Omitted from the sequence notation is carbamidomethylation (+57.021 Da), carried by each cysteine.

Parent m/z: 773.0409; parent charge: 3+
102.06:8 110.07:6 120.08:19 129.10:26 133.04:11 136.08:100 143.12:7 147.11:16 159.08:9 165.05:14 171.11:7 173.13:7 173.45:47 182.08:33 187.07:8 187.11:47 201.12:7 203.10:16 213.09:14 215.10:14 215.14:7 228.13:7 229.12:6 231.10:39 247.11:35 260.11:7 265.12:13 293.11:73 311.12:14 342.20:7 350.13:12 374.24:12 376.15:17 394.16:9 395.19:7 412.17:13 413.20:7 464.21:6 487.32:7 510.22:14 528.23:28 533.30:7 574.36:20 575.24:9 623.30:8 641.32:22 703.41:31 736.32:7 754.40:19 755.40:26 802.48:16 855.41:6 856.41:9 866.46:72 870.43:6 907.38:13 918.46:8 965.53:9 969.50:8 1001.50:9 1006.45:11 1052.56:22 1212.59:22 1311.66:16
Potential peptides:
1) DAYESGLNGVVCSVYESLNIK (confidence 0.99)
PTMs: only the fixed ones; Elemental formula: C100H157N25O36S; Precursor mass error: +2.8 ppm; Share of listed intensity explained: 35%; Bond coverage: 13 of 20; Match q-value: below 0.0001; Organism: Sulfurospirillum multivorans; Neutral mass: 2316.101 Da
Identified fragments: 102.06 imm(E), 129.10 y1-H2O, 133.04 imm(C(cam)), 136.08 imm(Y), 147.11 y1, 159.08 a2, 187.07 b2, 350.13 b3, 374.24 y3, 487.32 y4, 574.36 y5, 736.32 b7, 866.46 y7, 907.38 b9, 965.53 y8, 1006.45 b10, 1052.56 y9, 1212.59 y10, 1311.66 y11

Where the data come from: Species listed for the study: Sulfurospirillum multivorans and Sulfurospirillum cavolei NBRC 109482. Sample details: material: cells; extract: crude extract, short SDS gel cleanup. Proteolytic enzyme: trypsin. The fragmentation method was HCD, and the measurements were made on Orbitrap Fusion.